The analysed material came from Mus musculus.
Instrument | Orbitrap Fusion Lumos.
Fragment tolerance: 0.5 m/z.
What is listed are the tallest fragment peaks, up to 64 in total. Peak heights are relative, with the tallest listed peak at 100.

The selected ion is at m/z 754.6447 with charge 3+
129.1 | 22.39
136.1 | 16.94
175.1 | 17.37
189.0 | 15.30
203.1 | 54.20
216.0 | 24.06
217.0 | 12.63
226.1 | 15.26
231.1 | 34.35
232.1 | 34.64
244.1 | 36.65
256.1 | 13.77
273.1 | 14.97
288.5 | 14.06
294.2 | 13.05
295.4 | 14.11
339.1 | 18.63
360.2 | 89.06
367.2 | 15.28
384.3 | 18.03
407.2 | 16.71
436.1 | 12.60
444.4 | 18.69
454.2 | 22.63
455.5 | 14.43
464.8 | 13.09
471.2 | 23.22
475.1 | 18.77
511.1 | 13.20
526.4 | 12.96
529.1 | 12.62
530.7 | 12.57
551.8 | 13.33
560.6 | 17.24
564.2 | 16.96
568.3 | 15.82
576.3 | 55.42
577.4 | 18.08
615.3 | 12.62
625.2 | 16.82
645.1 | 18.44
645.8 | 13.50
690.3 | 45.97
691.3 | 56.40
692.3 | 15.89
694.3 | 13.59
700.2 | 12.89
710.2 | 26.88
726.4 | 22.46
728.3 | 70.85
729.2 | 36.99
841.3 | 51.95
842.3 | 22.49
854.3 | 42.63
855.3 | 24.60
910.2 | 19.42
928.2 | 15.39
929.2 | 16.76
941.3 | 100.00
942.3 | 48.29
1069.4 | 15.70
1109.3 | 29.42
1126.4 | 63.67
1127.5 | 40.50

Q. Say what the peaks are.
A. 136.1 -> immonium Y, 175.1 -> y1, 232.1 -> y2, 256.1 -> b6++, 339.1 -> a4, 360.2 -> y3, 367.2 -> b4, 436.1 -> b5-H2O, 454.2 -> b5, 471.2 -> y8++, 475.1 -> y4, 511.1 -> b6, 576.3 -> y5, 577.4 -> y5 M+1, 625.2 -> b8, 691.3 -> y6, 692.3 -> y6 M+1, 700.2 -> a9, 710.2 -> b9-H2O, 728.3 -> b9, 729.2 -> b9 M+1, 841.3 -> b10, 842.3 -> b10 M+1, 854.3 -> y7, 855.3 -> y7 M+1, 941.3 -> y8, 942.3 -> y8 M+1, 1069.4 -> y9, 1126.4 -> y10, 1127.5 -> y10 M+1

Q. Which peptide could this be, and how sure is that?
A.
#1 ATGHSGGGCIS[Phospho]QGQSYDTDKGR [secure, 98%]

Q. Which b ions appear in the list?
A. b4, b5, b6, b8, b9 and b10.

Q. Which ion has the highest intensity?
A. The peak at m/z 941.3 belongs to y8, i.e. the last 8 residues (SYDTDKGR), charge 1+.

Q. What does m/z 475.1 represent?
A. The peak at m/z 475.1 is y4: the last 4 residues (DKGR), charge 1+.